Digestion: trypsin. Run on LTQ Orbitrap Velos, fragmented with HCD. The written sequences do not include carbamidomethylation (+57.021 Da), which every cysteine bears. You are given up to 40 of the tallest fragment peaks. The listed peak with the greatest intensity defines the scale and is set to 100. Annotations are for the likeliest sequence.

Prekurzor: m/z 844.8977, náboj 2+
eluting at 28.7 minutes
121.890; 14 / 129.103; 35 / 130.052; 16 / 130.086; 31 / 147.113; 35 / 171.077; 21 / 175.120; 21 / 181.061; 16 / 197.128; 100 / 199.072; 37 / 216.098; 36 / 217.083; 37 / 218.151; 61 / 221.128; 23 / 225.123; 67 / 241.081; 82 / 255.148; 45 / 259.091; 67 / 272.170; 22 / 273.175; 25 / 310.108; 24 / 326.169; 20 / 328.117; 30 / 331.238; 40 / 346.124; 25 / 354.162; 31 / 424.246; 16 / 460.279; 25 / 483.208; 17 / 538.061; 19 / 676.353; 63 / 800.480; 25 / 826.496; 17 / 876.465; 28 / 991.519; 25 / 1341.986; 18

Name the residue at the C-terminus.
K = lysine.

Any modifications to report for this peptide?
Yes, as follows: cyclisation to pyroglutamate on the N-terminus.

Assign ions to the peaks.
129.103 → y1-H2O
130.086 → y1-NH3
147.113 → y1
197.128 → a2
199.072 → int ES-H2O
216.098 → int SQ
217.083 → int ES
218.151 → y2
225.123 → b2
241.081 → int EE-H2O
259.091 → int EE
326.169 → a3
328.117 → int EES-H2O
331.238 → y3
346.124 → int EES
354.162 → b3
460.279 → y4
483.208 → b4
676.353 → y6
876.465 → y8

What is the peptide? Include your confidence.
(-17.03)-QLEESQDSLSEELAK, confident